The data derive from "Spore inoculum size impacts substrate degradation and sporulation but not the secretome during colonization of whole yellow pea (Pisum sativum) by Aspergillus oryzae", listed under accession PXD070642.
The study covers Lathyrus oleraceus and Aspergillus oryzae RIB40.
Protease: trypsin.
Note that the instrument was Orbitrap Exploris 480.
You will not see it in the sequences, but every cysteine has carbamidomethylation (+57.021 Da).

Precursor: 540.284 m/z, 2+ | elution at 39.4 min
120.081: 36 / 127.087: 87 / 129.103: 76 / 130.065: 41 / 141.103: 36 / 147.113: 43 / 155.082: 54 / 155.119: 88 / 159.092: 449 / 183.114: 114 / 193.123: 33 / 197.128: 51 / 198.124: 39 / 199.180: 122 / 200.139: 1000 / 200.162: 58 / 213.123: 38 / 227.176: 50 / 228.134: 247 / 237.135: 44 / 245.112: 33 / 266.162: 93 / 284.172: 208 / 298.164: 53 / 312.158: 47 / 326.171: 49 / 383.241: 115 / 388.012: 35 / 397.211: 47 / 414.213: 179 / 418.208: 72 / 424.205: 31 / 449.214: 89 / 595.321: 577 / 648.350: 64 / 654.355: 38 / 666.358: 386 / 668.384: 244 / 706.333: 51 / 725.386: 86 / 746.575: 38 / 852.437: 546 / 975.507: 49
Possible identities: {"NLWAPDVHK": 0.99}
PTMs: none | Elemental formula: C50H74N14O13 | Share of listed intensity explained: 73% | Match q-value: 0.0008 | Protein: Probable arabinan endo-1,5-alpha-L-arabinosidase C (abnC, Q2U1X8) | Location: 84-92 | Observed mass: 1078.553 Da
Assignments: 147.113 (y1) | 284.172 (y2) | 383.241 (y3) | 595.321 (y5) | 298.164 (y5 2+) | 666.358 (y6) | 852.437 (y7) | 228.134 (b2) | 414.213 (b3) | 129.103 (y1-H2O) | 266.162 (y2-H2O) | 648.350 (y6-H2O) | 418.208 (y7-NH3 2+) | 200.139 (a2) | 237.135 (int. VH) | 312.158 (int. PDV) | 449.214 (int. PDVH) | 159.092 (imm. W)